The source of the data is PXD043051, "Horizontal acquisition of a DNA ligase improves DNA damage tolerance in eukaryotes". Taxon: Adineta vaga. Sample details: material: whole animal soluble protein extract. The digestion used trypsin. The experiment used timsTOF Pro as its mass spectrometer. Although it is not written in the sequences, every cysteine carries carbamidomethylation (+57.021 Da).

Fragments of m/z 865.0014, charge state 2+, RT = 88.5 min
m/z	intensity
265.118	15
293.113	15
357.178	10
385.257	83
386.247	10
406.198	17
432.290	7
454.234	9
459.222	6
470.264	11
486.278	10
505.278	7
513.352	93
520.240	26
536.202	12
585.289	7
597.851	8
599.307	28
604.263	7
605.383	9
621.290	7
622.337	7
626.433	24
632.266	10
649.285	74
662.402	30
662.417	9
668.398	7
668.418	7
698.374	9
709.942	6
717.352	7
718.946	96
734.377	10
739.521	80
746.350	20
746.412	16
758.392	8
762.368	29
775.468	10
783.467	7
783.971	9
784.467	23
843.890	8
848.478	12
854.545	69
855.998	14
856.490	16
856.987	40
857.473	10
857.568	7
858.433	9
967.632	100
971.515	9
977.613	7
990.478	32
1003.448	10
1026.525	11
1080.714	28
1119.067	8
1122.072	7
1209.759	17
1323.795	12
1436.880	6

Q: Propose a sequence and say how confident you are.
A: YELNELIDLIKPIR - near certain

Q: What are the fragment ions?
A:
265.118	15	a(2)+
293.113	15	b(2)+
357.178	10	int. ELN
385.257	83	y(3)+
386.247	10	?
406.198	17	b(3)+
432.290	7	?
454.234	9	?
459.222	6	?
470.264	11	int. LNEL
486.278	10	?
505.278	7	?
513.352	93	y(4)+
520.240	26	b(4)+
536.202	12	?
585.289	7	?
597.851	8	?
599.307	28	?
604.263	7	?
605.383	9	y(10)++
621.290	7	a(5)+
622.337	7	?
626.433	24	y(5)+
632.266	10	?
649.285	74	b(5)+
662.402	30	y(11)++
662.417	9	?
668.398	7	?
668.418	7	?
698.374	9	?
709.942	6	y(12)-H2O++
717.352	7	?
718.946	96	y(12)++
734.377	10	a(6)+
739.521	80	y(6)+
746.350	20	?
746.412	16	?
758.392	8	?
762.368	29	b(6)+
775.468	10	?
783.467	7	y(13)++
783.971	9	y(13)++ iso1
784.467	23	?
843.890	8	?
848.478	12	?
854.545	69	y(7)+
855.998	14	precursor-H2O++
856.490	16	precursor-NH3++
856.987	40	?
857.473	10	?
857.568	7	?
858.433	9	b(7)-NH3+
967.632	100	y(8)+
971.515	9	?
977.613	7	?
990.478	32	b(8)+
1003.448	10	?
1026.525	11	?
1080.714	28	y(9)+
1119.067	8	?
1122.072	7	?
1209.759	17	y(10)+
1323.795	12	y(11)+
1436.880	6	y(12)+

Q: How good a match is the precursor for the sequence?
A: By calculation the m/z is 864.9984, which means an error of +3.5 ppm.

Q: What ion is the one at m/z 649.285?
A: m/z 649.285 is assigned as b(5)+, that is, the first 5 residues (YELNE), charge 1+.

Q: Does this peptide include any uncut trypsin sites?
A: No site was missed.

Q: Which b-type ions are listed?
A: b2, b3, b4, b5, b6 and b8.